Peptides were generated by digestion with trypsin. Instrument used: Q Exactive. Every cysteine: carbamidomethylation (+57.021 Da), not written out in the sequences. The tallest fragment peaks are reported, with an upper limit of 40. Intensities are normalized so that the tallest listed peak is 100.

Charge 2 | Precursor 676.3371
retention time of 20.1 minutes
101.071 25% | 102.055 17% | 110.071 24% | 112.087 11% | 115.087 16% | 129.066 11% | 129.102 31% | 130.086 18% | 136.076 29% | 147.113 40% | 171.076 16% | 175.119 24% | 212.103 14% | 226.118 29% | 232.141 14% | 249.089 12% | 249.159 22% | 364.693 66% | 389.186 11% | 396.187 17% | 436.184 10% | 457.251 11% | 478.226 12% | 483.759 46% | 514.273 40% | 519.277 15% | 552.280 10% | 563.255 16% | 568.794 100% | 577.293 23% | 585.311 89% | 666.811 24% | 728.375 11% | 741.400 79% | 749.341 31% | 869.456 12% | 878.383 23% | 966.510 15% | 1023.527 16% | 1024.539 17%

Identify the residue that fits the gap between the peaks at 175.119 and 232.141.
With a residue mass of 57.021, glycine (G) matches the gap of 57.022.

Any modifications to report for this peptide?
Yes, it has oxidation on P4.

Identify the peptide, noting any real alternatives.
AGSP[Oxidation]GPQGVAGPQGR, probability 0.90

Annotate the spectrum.
y1+ (175.119), y2+ (232.141), y4+ (457.251), y5+ (514.273), y6+ (585.311), y8+ (741.400), y9+ (869.456), y10+ (966.510), y10++ (483.759), y11+ (1023.527), y12++ (568.794), b2+ (129.066), a2+ (101.071), int P[Oxidation]G (171.076), int PQ (226.118), int P[Oxidation]GPQ (396.187), int P[Oxidation]GPQGV (552.280), immonium R-NH3 (112.087), y11+ M+1 (1024.539)

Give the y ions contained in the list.
y1, y2, y4, y5, y6, y8, y9, y10, y11 and y12.

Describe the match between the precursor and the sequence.
The deviation from the calculated m/z of 676.3393 is -3.2 ppm.

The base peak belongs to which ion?
m/z 568.794, ion y12++, the last 12 residues (PGPQGVAGPQGR), charge 2+.